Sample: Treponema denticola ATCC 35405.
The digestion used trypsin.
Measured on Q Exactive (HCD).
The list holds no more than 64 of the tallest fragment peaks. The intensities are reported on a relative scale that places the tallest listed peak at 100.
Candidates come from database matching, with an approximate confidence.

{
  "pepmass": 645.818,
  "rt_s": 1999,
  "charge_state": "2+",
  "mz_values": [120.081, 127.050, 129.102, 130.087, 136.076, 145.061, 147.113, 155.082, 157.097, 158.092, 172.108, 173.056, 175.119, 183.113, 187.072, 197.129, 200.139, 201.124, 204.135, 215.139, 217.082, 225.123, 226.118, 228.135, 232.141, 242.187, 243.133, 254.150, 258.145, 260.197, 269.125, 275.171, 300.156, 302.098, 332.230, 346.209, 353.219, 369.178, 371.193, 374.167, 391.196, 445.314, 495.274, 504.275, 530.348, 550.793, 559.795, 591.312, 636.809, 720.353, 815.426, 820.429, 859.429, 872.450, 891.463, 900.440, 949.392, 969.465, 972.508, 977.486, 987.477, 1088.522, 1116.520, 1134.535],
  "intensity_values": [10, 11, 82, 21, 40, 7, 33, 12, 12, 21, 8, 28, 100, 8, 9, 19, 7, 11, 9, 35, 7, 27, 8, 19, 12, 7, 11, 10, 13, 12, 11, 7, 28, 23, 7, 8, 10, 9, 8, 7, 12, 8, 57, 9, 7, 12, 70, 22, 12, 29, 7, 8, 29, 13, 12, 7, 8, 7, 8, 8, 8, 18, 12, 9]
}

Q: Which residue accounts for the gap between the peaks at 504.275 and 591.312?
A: That is a gap of 87.037, so it matches serine (S) (residue mass 87.032).

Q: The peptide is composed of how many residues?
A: Peptide length = 11 residues.

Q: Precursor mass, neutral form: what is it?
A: The neutral mass is 1289.621 Da, from (m/z − 1.00728) × 2.

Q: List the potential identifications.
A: GDEIRESLSER
Chance of being right: 0.99

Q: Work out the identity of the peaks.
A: a2 (145.061), y1-NH3 (158.092), b2 (173.056), y1 (175.119), internal SL-H2O (183.113), internal SL (201.124), internal EI-CO (215.139), internal ES (217.082), internal EI-H2O (225.123), internal EI (243.133), b3 (302.098), y3-NH3 (374.167), y3 (391.196), y8++ (495.274), y4 (504.275), y9-H2O++ (550.793), y9++ (559.795), y5 (591.312), precursor-H2O++ (636.809), y6 (720.353), y7-NH3 (859.429), a8 (872.450), b8 (900.440), b9-H2O (969.465), y8-NH3 (972.508), b9 (987.477), a10 (1088.522), b10 (1116.520)

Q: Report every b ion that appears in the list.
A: b2, b3, b8, b9 and b10.

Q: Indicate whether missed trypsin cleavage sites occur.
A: The missed-cleavage count is 1, with no cut after R5.